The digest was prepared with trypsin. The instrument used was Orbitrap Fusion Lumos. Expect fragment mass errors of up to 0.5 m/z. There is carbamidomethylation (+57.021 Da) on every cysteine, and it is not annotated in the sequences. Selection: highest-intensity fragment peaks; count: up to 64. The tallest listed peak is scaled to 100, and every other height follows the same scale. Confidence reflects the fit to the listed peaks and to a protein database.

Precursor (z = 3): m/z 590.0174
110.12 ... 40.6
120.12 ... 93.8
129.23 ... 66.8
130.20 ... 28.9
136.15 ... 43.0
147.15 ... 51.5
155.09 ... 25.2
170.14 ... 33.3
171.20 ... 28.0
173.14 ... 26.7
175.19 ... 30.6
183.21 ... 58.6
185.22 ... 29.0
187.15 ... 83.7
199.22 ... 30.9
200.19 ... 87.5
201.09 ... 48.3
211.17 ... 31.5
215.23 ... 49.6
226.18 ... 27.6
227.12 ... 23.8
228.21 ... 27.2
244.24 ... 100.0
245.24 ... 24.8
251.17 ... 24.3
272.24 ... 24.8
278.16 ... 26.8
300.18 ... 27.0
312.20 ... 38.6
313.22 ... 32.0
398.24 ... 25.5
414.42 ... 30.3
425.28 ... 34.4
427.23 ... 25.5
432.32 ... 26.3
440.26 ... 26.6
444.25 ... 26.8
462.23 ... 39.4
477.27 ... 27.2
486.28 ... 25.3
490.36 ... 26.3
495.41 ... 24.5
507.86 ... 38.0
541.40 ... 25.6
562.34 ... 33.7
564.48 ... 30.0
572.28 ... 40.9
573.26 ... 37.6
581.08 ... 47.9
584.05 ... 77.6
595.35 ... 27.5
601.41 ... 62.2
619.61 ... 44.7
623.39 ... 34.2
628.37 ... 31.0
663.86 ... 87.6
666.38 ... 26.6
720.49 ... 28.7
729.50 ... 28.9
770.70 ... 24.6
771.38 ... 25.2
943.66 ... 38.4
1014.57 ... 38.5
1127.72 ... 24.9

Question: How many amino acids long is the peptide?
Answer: It has 16 residues.

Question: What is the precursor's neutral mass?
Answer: Multiplying (m/z − 1.00728) by 3 gives a neutral mass of 1767.030 Da.

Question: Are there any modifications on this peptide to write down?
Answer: No, none.

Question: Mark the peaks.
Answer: 147.15 y1; 278.16 y2; 601.41 y5; 729.50 y6; 943.66 y8; 1014.57 y9; 507.86 y9^2+; 1127.72 y10; 564.48 y10^2+; 628.37 y11^2+; 663.86 y12^2+; 720.49 y13^2+; 771.38 y14^2+; 228.21 b2; 486.28 y4-H2O; 495.41 b5-H2O; 200.19 a2; 584.05 parent-H2O^3+

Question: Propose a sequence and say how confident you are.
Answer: QVTIAQLADVKPLLMK
P(correct): 0.99
Runners-up: none found

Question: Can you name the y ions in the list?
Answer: y1, y2, y5, y6, y8, y9, y10, y11, y12, y13 and y14.

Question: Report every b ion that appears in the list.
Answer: b2.

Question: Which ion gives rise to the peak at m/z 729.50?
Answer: The ion y6 gives the peak at m/z 729.50; it corresponds to the last 6 residues (KPLLMK), charge 1+.